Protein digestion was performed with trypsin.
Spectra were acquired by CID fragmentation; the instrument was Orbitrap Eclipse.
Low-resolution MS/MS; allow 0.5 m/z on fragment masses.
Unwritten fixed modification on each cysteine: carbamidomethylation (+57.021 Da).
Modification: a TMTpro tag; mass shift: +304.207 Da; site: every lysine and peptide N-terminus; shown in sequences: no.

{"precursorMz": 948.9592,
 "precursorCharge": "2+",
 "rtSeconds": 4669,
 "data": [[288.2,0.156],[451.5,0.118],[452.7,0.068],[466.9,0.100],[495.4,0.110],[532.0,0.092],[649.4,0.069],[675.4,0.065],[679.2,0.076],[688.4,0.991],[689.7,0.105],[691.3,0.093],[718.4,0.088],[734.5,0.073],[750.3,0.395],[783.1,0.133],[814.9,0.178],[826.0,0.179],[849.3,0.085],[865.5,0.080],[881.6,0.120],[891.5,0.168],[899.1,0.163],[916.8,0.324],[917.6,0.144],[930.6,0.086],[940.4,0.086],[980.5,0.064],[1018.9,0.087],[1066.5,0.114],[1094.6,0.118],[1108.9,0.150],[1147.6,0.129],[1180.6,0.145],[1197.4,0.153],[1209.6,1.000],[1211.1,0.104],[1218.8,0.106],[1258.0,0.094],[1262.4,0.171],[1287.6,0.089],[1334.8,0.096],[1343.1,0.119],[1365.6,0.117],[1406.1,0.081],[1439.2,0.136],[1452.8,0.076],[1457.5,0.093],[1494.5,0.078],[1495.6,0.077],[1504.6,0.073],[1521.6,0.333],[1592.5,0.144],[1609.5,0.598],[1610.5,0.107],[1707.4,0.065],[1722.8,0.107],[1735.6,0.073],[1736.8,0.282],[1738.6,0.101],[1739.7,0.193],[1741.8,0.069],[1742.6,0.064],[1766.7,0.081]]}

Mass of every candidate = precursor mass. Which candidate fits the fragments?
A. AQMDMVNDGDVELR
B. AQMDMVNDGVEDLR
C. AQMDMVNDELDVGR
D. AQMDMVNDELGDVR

(B)

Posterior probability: 99%
Identified fragments:
288.2,y(2)
688.4,y(6)
750.3,b(4)
881.6,b(5)
980.5,b(6)
1094.6,b(7)
1147.6,y(10)
1209.6,b(8)
1262.4,y(11)
1365.6,b(10)
1494.5,b(11)
1495.6,b(11) M+1
1504.6,y(13)-NH3
1521.6,y(13)
1609.5,b(12)
1610.5,b(12) M+1
1722.8,b(13)